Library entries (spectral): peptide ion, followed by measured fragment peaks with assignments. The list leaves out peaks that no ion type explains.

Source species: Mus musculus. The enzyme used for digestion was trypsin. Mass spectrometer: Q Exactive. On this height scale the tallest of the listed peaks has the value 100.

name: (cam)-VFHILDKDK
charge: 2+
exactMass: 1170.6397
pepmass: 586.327
mz_values: [110.072,120.081,129.102,130.086,147.113,199.181,223.155,227.176,244.129,251.150,257.139,262.139,276.171,285.134,304.165,342.202,390.234,398.219,434.747,441.224,472.239,479.262,505.261,554.306,618.345,731.426,868.489,1015.554]
intensity_values: [41,11,100,12,15,6,12,9,7,10,4,11,18,12,4,3,9,6,5,9,3,7,6,3,12,7,8,3]
assignment: ["imm H","imm F","a_1","y_1-NH3","y_1","internal IL-CO","internal HI-CO","internal IL","y_2-H2O","internal HI","internal FH-CO","y_2","a_2","internal FH","b_2","internal ILD","y_3","internal FHI","y_7 2+","b_3","internal LDKD","internal HILD","y_4","b_4","y_5","y_6","y_7","y_8"]
Estimated confidence: 0.90